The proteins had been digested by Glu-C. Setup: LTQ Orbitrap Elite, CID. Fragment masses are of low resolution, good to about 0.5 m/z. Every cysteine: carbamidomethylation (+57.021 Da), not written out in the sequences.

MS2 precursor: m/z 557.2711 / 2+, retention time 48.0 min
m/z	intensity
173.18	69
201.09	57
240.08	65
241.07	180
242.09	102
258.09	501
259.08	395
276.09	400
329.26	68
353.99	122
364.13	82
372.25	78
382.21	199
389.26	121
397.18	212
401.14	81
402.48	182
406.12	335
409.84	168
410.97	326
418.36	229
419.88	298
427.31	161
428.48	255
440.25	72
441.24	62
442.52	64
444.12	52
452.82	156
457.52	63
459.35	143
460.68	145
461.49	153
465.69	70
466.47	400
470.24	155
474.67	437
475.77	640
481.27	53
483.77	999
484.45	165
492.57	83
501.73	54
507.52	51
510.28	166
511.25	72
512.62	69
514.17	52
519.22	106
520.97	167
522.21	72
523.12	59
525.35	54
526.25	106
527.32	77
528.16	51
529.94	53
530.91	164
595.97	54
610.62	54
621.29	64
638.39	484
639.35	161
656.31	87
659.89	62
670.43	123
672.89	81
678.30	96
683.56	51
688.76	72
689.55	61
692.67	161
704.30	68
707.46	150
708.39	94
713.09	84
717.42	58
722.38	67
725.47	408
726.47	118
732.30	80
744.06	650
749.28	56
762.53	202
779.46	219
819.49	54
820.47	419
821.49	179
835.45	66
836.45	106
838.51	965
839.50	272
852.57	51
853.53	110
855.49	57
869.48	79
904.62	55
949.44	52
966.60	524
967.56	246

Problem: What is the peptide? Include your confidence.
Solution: MLHQQSLQE, probability 0.99

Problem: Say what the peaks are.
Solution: [(276.09, "y2"), (389.26, "y3"), (732.30, "y6"), (869.48, "y7"), (382.21, "b3"), (510.28, "b4"), (638.39, "b5"), (725.47, "b6"), (838.51, "b7"), (966.60, "b8"), (483.77, "b8 2+"), (372.25, "y3-NH3"), (621.29, "b5-NH3"), (707.46, "b6-H2O"), (820.47, "b7-H2O"), (949.44, "b8-NH3"), (511.25, "b4 iso1"), (639.35, "b5 iso1"), (726.47, "b6 iso1"), (839.50, "b7 iso1"), (967.56, "b8 iso1")]

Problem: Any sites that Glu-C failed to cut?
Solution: Zero.

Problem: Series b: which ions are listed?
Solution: b3, b4, b5, b6, b7 and b8.

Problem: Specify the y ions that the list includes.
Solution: y2, y3, y6 and y7.

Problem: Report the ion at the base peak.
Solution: Assignment for m/z 483.77: b8 2+, i.e. the first 8 residues (MLHQQSLQ), charge 2+.